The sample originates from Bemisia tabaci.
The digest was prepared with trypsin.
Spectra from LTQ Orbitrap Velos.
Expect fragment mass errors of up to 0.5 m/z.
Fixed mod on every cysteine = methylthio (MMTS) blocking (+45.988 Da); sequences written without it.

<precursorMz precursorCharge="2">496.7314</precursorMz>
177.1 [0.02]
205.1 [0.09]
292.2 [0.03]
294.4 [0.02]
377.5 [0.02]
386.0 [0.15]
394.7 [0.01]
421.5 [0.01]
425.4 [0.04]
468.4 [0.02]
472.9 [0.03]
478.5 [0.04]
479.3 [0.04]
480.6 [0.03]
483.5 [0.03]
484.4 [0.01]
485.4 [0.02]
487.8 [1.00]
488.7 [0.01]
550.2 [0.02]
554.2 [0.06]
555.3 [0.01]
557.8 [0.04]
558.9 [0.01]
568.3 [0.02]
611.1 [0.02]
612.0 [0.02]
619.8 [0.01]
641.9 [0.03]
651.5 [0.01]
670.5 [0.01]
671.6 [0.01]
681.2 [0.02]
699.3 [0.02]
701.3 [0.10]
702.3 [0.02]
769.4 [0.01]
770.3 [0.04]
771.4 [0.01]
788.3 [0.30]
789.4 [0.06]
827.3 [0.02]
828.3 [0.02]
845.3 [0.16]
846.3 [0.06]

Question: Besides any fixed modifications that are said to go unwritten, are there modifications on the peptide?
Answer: No, none.

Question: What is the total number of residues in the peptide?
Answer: 8 residues.

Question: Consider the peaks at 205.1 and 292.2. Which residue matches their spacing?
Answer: Observed difference: 87.1. Matching residue: serine (S). Residue mass: 87.0.

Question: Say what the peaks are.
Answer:
precursor-H2O++: 487.8
y6: 788.3
y7: 845.3
y6-H2O++ or y6-NH3++: 386.0
y5: 701.3
b2: 205.1
y4: 554.2
y6 M+1: 789.4
y6-H2O: 770.3
y3: 425.4
b3: 292.2
b5: 568.3
y2: 294.4
y7-H2O: 827.3
y5 M+1: 702.3
y4 M+1: 555.3

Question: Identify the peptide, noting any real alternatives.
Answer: FGSFEMFK
How sure: almost certain

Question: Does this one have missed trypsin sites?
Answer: There are none.

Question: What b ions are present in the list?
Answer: b2, b3 and b5.